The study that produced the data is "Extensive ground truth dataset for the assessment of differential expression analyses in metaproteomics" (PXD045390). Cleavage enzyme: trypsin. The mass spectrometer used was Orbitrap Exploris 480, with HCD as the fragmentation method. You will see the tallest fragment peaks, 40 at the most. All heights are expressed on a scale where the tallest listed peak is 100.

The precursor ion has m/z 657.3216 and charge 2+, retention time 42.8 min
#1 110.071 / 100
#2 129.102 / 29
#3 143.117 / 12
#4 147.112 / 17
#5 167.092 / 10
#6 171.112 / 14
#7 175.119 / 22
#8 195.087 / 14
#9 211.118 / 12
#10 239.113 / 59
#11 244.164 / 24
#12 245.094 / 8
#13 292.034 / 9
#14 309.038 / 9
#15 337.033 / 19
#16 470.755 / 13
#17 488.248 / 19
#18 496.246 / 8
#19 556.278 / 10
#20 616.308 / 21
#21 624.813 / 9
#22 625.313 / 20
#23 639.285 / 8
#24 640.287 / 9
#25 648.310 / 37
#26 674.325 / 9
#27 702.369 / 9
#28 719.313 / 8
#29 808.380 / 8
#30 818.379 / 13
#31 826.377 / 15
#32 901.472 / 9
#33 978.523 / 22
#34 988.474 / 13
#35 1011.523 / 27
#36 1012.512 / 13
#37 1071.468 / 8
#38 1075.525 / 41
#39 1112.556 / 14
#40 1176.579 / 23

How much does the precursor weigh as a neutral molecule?
1312.629 Da, where the mass equals 2 times (m/z − 1.00728).

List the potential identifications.
HTSGIVC[Carbamidomethyl]APM[Oxidation]PK (very high)

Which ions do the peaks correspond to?
110.071 is H immonium, 239.113 is b2, 1075.525 is y10, 648.310 is precursor-H2O²⁺, 129.102 is y1-H2O, 1011.523 is y10-CH4SO, 244.164 is y2, 1176.579 is y11, 625.313 is precursor-CH4SO²⁺, 488.248 is y4, 147.112 is y1, 826.377 is b8, 171.112 is internal GI, 988.474 is y9, 818.379 is y7, 143.117 is internal GI-CO, 211.118 is a2, 496.246 is b5, 719.313 is y6, 808.380 is b8-H2O, 245.094 is internal PM[Oxidation]

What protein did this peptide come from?
3,4-dihydroxy-2-butanone 4-phosphate synthase (ribA, Q1MKK2, Rhizobium johnstonii), residues 53 to 64; it is shared, with other genes numbering 2.

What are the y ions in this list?
y1, y2, y4, y6, y7, y9, y10 and y11.

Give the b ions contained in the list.
b2, b5 and b8.

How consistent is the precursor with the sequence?
With a calculated m/z of 657.3207, the error comes to +1.4 ppm.